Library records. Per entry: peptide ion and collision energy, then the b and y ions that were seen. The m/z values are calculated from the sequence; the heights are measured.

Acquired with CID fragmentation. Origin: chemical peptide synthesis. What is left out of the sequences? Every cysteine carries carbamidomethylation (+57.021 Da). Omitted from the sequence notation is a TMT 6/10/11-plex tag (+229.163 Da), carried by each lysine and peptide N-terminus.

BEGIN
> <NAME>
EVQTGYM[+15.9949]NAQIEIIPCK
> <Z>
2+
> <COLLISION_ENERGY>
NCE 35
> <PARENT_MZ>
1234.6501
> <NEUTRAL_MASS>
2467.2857
#m/z (Th);RA;label
359.213;0.01;b1
376.276;0.07;y1
458.281;0.02;b2
536.306;0.04;y2
586.340;0.06;b3
615.360;0.02;y8++
633.359;1.00;y3
687.387;0.04;b4
744.409;0.03;b5
746.443;0.20;y4
859.527;0.07;y5
907.472;0.08;b6
988.570;0.13;y6
1006.013;0.02;y15++
1054.508;0.06;b7
1055.547;0.03;y16++
1101.654;0.06;y7
1168.551;0.03;b8
1239.588;0.01;b9
1300.750;0.03;y9
1367.646;0.07;b10
1414.793;0.04;y10
1480.730;0.12;b11
1561.828;0.02;y11
1609.773;0.06;b12
1722.857;0.15;b13
1724.891;0.06;y12
1781.913;0.01;y13
1835.941;0.44;b14
1882.960;0.03;y14
END

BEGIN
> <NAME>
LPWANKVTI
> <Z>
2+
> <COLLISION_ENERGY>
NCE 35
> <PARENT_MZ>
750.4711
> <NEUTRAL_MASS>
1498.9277
#m/z (Th);RA;label
343.254;0.30;b1
440.307;0.01;b2
579.348;0.10;y8++
584.866;0.13;b6++
626.386;0.03;b3
634.400;0.22;b7++
684.924;0.17;b8++
689.476;0.02;y4
697.423;0.03;b4
803.519;0.06;y5
811.466;0.02;b5
874.556;0.08;y6
1060.635;0.03;y7
1157.688;1.00;y8
END

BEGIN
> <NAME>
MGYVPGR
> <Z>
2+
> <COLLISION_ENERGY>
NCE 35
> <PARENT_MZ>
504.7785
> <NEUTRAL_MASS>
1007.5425
#m/z (Th);RA;label
175.119;0.10;y1
214.634;0.02;y4++
329.193;0.14;y3
361.211;0.14;b1
418.232;0.08;b2
428.262;0.06;y4
581.295;0.33;b3
591.325;0.03;y5
648.346;0.36;y6
680.364;1.00;b4
777.417;0.01;b5
834.438;0.19;b6
END

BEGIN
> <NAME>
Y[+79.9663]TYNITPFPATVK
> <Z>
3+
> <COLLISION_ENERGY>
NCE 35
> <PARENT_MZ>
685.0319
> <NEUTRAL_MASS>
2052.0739
#m/z (Th);RA;label
372.744;0.59;y5++
376.276;0.41;y1
446.279;0.04;y6++
473.200;0.06;b1
475.344;0.15;y2
494.805;1.00;y7++
545.329;0.67;y8++
574.248;0.02;b2
576.392;0.19;y3
601.871;0.02;y9++
647.429;0.16;y4
658.892;0.11;y10++
737.311;0.03;b3
740.424;0.03;y11++
744.482;0.55;y5
790.948;0.05;y12++
851.354;0.10;b4
891.550;0.04;y6
964.438;0.33;b5
988.603;0.36;y7
1065.486;0.55;b6
1089.651;0.02;y8
1309.607;0.14;b8
END